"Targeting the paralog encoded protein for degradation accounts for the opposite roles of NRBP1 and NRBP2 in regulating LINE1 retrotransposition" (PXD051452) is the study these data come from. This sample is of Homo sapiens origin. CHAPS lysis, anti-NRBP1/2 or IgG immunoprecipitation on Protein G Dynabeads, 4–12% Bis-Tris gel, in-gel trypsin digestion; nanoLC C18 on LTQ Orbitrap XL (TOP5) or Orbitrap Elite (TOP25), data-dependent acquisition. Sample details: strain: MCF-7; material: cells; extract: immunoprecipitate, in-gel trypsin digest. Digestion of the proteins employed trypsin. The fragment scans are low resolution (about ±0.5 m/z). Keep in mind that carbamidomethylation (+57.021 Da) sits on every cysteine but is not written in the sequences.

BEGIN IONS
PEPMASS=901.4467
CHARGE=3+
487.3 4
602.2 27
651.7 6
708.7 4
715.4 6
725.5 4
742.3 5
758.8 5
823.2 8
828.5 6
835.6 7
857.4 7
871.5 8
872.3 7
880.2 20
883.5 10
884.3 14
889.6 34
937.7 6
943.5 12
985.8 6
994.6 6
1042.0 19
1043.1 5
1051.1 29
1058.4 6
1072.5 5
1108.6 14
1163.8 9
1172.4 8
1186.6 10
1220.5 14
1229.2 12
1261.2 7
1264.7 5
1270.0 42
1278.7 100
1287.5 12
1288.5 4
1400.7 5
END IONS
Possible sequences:
1. QEDKDDLDVTE(me)LTNEDLLDQLVK, 65%
2. QE(me)DKDDLDVTELTNEDLLDQLVK, 5%
Localization is not certain.
Observed mass: 2701.318 Da
Interpreted peaks (top candidate): y4 = 487.3 | y5 = 602.2 | b11++ = 651.7 | y6 = 715.4 | b13++ = 758.8 | y14++ = 823.2 | y7 = 828.5 | b15-H2O++ = 871.5 | b15++ = 880.2 | b16++ = 937.7 | y8 = 943.5 | b17++ = 994.6 | b18-H2O++ = 1042.0 | b18++ = 1051.1 | b9 = 1058.4 | y9 = 1072.5 | b19++ = 1108.6 | b20-H2O++ or b20-NH3++ = 1163.8 | b20++ = 1172.4 | y10 = 1186.6 | b21-NH3++ or b21-H2O++ = 1220.5 | b21++ = 1229.2 | b22-H2O++ or b22-NH3++ = 1270.0 | b22++ = 1278.7 | y22++ or y11 = 1287.5 | y12 = 1400.7